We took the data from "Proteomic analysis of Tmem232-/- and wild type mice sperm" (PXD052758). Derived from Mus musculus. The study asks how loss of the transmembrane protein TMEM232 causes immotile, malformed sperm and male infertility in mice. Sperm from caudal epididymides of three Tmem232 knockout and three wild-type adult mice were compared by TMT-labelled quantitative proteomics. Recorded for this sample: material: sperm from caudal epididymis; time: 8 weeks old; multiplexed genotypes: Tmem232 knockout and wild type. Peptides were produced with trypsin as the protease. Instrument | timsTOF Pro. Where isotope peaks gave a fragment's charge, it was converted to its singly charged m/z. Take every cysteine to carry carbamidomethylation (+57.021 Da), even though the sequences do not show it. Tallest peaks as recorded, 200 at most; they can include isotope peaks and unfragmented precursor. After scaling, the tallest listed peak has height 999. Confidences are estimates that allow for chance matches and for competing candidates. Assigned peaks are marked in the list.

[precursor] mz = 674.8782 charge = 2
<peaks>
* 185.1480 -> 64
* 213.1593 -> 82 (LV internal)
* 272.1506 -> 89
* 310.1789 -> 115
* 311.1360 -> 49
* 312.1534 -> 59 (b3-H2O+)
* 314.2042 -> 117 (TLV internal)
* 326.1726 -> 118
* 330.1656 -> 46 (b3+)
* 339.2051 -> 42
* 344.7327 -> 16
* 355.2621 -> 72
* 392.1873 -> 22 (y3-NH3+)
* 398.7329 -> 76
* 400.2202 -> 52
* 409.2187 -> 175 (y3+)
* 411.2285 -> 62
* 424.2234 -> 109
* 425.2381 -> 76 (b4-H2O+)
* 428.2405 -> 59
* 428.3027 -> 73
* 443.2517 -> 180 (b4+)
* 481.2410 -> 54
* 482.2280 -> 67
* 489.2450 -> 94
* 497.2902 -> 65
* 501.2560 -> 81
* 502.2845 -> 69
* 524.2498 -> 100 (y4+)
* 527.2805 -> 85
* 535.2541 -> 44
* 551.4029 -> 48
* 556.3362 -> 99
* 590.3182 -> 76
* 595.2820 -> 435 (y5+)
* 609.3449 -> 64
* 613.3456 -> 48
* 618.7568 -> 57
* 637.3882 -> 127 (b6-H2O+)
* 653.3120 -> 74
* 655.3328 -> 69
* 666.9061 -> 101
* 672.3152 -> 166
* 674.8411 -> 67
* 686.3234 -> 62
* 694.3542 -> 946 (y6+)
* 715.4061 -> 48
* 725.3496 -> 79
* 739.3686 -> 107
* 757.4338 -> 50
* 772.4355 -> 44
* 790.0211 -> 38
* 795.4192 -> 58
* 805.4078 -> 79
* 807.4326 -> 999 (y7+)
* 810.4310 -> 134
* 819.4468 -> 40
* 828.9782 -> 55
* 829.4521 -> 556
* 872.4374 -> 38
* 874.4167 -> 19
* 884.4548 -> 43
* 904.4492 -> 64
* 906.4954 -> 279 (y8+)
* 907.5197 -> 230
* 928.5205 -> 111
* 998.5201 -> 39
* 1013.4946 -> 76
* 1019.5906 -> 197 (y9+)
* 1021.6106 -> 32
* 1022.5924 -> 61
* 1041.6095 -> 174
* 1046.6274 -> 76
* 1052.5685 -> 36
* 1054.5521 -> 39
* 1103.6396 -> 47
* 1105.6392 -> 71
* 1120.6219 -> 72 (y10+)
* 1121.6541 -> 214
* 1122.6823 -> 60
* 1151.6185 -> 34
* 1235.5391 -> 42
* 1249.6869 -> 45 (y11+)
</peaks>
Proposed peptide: VETLVLVADFSR
P(correct): 99%
Lower-ranked matches: none
Modified residues: none
Molecular formula: C61H101N15O19
Precursor neutral mass: 1347.742 Da